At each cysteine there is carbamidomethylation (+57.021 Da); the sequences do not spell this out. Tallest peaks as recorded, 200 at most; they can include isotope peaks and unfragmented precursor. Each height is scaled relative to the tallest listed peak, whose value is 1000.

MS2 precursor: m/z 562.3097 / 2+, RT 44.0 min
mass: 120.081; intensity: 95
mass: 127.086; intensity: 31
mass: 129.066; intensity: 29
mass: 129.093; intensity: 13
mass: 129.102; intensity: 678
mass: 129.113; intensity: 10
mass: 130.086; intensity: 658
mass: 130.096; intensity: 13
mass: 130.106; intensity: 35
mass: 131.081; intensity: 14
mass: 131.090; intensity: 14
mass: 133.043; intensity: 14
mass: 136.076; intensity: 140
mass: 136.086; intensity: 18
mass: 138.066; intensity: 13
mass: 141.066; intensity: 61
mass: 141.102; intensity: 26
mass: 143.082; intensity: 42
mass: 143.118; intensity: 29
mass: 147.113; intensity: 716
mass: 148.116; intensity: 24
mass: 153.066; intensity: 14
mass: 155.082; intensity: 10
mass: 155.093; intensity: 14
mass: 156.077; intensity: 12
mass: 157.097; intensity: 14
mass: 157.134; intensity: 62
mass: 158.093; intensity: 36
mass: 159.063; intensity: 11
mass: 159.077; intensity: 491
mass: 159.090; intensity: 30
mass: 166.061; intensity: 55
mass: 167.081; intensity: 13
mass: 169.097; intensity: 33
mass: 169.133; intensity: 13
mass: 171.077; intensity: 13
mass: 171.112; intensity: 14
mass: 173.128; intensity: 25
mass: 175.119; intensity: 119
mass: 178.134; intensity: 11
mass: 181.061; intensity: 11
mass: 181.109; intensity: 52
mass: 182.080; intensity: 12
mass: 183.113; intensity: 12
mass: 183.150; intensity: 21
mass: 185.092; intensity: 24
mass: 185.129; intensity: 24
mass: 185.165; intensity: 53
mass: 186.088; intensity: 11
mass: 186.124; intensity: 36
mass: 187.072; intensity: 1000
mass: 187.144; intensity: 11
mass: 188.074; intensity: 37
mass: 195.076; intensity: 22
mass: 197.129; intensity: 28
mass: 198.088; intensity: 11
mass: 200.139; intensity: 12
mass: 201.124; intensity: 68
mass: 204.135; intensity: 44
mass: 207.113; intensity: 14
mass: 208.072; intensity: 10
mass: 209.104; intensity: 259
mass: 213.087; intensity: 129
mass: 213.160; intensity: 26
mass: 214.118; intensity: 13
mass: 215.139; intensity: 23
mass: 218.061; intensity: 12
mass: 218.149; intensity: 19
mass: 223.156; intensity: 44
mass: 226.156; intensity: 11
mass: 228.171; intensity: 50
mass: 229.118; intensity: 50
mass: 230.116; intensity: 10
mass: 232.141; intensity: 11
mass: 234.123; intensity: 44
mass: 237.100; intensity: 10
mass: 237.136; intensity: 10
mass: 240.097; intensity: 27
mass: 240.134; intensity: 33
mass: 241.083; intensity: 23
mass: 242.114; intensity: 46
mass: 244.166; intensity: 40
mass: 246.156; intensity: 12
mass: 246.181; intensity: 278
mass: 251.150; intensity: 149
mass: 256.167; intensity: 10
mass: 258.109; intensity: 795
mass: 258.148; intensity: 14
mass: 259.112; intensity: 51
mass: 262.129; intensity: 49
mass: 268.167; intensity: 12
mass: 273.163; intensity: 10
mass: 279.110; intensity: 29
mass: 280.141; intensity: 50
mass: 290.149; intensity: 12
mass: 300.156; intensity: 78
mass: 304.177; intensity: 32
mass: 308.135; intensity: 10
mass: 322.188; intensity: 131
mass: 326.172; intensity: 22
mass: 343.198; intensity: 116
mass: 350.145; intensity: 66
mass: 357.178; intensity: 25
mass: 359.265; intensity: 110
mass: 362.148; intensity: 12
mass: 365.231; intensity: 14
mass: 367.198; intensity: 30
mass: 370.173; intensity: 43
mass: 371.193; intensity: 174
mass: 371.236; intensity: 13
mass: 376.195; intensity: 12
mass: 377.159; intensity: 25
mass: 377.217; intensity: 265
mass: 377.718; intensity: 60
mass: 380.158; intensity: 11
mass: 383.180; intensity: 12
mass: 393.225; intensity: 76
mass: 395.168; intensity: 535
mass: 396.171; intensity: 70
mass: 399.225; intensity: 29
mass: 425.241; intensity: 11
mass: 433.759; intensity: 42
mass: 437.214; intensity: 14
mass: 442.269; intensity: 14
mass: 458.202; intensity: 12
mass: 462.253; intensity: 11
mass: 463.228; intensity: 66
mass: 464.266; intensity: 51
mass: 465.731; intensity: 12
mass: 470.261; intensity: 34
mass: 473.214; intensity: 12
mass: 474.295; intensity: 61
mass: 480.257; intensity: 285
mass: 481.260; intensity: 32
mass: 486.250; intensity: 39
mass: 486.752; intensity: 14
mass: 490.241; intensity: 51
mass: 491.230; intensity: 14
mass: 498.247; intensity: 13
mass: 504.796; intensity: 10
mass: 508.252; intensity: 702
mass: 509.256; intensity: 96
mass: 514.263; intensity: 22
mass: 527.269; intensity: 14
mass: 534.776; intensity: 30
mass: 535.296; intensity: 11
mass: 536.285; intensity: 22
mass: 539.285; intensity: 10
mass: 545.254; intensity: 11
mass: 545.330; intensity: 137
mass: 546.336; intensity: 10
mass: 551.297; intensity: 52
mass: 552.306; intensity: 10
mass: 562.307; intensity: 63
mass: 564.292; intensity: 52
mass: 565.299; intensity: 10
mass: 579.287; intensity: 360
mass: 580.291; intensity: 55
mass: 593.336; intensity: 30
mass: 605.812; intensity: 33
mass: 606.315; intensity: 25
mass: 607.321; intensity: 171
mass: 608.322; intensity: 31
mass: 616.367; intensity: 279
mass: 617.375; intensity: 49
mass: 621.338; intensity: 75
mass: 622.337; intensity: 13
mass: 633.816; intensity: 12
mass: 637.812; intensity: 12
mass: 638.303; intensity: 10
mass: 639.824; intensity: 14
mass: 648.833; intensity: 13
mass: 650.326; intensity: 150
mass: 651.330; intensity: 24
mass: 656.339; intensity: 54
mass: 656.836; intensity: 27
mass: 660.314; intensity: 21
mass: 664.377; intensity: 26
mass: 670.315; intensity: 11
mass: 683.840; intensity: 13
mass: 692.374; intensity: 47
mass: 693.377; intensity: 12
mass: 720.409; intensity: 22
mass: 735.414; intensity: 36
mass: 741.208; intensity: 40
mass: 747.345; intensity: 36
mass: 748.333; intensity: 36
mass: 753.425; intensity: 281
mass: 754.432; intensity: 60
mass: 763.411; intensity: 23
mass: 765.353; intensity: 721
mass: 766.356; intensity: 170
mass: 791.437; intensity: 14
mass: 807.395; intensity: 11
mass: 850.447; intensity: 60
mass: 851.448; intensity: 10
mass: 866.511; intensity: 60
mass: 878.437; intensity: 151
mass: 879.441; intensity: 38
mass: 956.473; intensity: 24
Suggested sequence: DAALHAADIVK
Est. probability: 99%
PTMs: none; Formula: C49H82N14O16; Calculated mass: 1122.6033 Da; Mass error: +1.4 ppm; Backbone bonds with an ion: 10 of 10; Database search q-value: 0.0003; Protein's organism: Treponema denticola; Observed mass: 1122.605 Da; Order not fixed by the main ion series: none
Peak labels: y1-H2O at 129.102, y1-NH3 at 130.086, internal AA at 143.082, y1 at 147.113, y1 M+1 at 148.116, internal AL-CO at 157.134, a2 at 159.077, internal HA-CO at 181.109, internal AL at 185.129, internal IV-CO at 185.165, b2 at 187.072, b2 M+1 at 188.074, internal DI-CO at 201.124, internal HA at 209.104, internal IV at 213.160, internal LH-CO at 223.156, y2-H2O at 228.171, internal DI at 229.118, a3 at 230.116, b3-H2O at 240.097, y2 at 246.181, internal LH at 251.150, internal AAL at 256.167, b3 at 258.109, b3 M+1 at 259.112, internal HAA at 280.141, b6++ at 290.149, internal ADI at 300.156, internal ALH at 322.188, a4 at 343.198, y3 at 359.265, b4 at 371.193, y7++ at 377.217, y7++ M+1 at 377.718, b8++ at 383.180, internal AALH at 393.225, internal HAAD at 395.168, internal HAAD M+1 at 396.171, internal ADIV at 399.225, y8++ at 433.759, y4 at 474.295, a5 at 480.257, a5 M+1 at 481.260, b5-H2O at 490.241, y10++ at 504.796, b5 at 508.252, b5 M+1 at 509.256, y5 at 545.330, y5 M+1 at 546.336, a6 at 551.297, precursor++ at 562.307, b6 at 579.287, b6 M+1 at 580.291, y6 at 616.367, y6 M+1 at 617.375, b7 at 650.326, b7 M+1 at 651.330, y7-H2O at 735.414, b8-H2O at 747.345, y7 at 753.425, y7 M+1 at 754.432, b8 at 765.353, b8 M+1 at 766.356, a9 at 850.447, a9 M+1 at 851.448, y8 at 866.511, b9 at 878.437, b9 M+1 at 879.441

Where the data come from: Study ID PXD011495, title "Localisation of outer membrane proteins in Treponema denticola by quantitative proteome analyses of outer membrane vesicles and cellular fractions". Sampled organism(s): Treponema denticola ATCC 35405. Sample details: strain: ATCC 35405. Digestion: trypsin. Data were collected with HCD fragmentation on Q Exactive.